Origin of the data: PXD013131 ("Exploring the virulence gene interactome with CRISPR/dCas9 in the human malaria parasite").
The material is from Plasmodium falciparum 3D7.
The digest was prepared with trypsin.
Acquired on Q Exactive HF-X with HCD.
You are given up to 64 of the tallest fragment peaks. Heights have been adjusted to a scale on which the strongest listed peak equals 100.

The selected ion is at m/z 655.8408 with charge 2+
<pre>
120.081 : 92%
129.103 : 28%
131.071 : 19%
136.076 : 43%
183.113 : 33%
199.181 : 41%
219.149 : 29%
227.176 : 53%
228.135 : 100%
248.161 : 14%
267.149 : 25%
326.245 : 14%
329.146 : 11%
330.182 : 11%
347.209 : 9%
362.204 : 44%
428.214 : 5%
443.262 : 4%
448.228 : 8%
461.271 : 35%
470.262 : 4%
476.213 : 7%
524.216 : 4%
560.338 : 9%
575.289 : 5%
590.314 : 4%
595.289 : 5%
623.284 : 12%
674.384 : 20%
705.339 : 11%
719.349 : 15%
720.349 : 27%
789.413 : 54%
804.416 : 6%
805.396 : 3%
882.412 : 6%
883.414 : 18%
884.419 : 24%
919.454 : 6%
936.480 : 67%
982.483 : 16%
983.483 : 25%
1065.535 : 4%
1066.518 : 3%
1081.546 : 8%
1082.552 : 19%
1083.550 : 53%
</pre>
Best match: GAVFFDNVVNTK [99%]
Formula: C60H91N15O18 | Theoretical neutral mass: 1309.6667 Da | Mass error: +0.3 ppm | Matched intensity: 53% | Backbone bonds with an ion: 8 of 11 | Protein match: DNA mismatch repair protein (PF3D7_0505500, Q8I447) | Residues: 837-848 | Species: Plasmodium falciparum | Neutral mass: 1309.667 Da | Stretches of unproven order: G1-V3, T11-K12
Peak identities: 248.161 = y2 | 362.204 = y3 | 461.271 = y4 | 560.338 = y5 | 674.384 = y6 | 789.413 = y7 | 936.480 = y8 | 1083.550 = y9 | 228.135 = b3 | 129.103 = y1-H2O | 443.262 = y4-H2O | 919.454 = y8-NH3 | 1065.535 = y9-H2O | 1066.518 = y9-NH3 | 329.146 = internal DNV | 428.214 = internal DNVV | 476.213 = internal FDNV | 524.216 = internal FFDN | 120.081 = imm. F